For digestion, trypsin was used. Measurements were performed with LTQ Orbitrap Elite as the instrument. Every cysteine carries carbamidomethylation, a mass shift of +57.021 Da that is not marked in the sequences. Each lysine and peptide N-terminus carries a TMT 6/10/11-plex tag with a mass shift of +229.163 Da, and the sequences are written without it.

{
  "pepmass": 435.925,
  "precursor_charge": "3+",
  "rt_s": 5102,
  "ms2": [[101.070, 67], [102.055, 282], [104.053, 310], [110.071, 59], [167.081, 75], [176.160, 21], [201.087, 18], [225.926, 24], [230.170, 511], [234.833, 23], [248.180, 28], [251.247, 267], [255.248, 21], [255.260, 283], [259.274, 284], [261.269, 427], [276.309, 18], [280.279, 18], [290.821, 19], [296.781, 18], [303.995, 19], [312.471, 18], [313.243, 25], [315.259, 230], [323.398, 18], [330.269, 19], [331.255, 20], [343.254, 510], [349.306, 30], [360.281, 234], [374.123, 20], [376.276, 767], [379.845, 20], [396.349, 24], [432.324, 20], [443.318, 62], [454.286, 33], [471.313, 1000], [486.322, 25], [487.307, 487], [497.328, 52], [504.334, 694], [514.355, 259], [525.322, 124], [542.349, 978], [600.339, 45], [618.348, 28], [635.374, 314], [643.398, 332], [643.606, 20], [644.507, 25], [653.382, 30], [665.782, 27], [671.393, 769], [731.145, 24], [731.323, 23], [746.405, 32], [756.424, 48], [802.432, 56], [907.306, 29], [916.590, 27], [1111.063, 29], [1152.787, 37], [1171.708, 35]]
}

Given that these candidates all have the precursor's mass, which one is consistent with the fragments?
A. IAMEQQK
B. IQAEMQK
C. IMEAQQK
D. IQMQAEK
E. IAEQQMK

Selected: B, IQAEMQK.

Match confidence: almost certain, 99%
Assignments: 376.276 y1 +K, 504.334 y2 +Q, 635.374 y3 +M, 343.254 b1 +I, 471.313 b2 +Q, 542.349 b3 +A, 671.393 b4 +E, 802.432 b5 +M, 486.322 y2-H2O, 487.307 y2-NH3, 618.348 y3-NH3, 746.405 y4-H2O, 454.286 b2-NH3, 525.322 b3-NH3, 653.382 b4-H2O, 315.259 a1, 443.318 a2, 514.355 a3, 643.398 a4, 201.087 int AE, 101.070 immonium Q, 102.055 immonium E, 104.053 immonium M, 230.170 whole tag